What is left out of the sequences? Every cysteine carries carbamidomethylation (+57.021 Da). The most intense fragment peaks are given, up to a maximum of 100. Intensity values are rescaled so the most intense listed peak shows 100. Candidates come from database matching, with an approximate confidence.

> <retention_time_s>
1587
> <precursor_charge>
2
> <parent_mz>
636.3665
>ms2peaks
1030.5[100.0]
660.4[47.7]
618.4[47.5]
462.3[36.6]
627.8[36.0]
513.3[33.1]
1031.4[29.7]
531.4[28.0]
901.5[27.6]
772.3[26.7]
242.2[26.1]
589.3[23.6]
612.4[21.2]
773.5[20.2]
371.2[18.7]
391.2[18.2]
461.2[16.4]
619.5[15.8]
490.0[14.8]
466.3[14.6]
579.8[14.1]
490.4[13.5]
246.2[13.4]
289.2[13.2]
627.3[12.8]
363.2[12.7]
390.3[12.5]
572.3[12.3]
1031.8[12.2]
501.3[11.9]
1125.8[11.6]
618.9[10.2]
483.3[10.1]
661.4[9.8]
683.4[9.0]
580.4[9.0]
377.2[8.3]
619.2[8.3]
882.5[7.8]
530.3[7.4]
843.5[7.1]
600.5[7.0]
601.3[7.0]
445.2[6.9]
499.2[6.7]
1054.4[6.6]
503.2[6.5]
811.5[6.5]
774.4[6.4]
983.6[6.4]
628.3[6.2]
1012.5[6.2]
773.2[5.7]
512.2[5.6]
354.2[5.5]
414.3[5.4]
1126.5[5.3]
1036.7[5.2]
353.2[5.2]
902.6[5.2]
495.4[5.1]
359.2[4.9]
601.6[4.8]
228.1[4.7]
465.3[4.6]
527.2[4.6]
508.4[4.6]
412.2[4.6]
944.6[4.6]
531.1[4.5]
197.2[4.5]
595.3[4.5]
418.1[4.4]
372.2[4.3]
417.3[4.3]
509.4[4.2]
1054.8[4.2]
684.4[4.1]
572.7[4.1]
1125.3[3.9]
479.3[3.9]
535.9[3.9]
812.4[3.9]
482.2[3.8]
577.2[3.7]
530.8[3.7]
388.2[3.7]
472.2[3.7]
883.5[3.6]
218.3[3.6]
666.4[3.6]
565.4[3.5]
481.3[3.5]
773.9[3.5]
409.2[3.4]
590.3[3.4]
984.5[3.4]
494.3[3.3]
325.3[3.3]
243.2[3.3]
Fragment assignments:
y2 218.3
y3 289.2
y4 390.3
y5 461.2
y6 589.3
y7 660.4
y8 773.5
y9 901.5
y10 1030.5
y11++ 579.8
b2 242.2
b3 371.2
b4 499.2
b5 612.4
b6 683.4
b7 811.5
b8 882.5
b9 983.6
b11 1125.8
y6-NH3 572.3
y10-H2O 1012.5
b3-H2O 353.2
b3-NH3 354.2
b4-H2O 481.3
b4-NH3 482.2
b5-NH3 595.3
b6-NH3 666.4
parent-H2O++ 627.8
y6 isotope 590.3
y7 isotope 661.4
b6 isotope 684.4
b7 isotope 812.4
y9 isotope 902.6
b9 isotope 984.5
y10 isotope 1031.4
Proposed sequence: LKEQLAQATAAK
Posterior probability: 99%
Other contenders: -
Modifications: none
Chemical formula: C55H98N16O18
Intensity explained: 48%
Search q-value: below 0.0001
Precursor neutral mass: 1270.718 Da

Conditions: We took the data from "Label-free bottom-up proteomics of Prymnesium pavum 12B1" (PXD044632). Sampled organism(s): Prymnesium parvum. The sample: strain: 12B1; material: lyophilized cell pellet; extract: tryptic peptides (urea/SDS lysate). Enzymatic digestion was performed using trypsin. Tandem mass spectra were obtained on Orbitrap Fusion by means of CID fragmentation. MS2 resolution: low (0.5 m/z tolerance).